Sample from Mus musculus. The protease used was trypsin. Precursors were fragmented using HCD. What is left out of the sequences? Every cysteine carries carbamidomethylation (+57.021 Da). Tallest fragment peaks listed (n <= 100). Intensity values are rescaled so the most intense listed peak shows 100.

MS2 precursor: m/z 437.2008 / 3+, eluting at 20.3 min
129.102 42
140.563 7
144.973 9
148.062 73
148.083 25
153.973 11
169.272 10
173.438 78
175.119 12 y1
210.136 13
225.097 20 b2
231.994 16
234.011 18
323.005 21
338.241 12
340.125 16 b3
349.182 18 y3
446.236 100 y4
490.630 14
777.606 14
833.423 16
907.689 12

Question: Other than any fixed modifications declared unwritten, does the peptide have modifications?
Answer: The answer is no.

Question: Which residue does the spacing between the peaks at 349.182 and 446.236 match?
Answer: The gap amounts to 97.054; the matching residue is proline (P) at residue mass 97.053.

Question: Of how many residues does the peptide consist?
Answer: Peptide length = 12 residues.

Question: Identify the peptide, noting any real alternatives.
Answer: HSDHDSGKPSSR (prob. 0.99)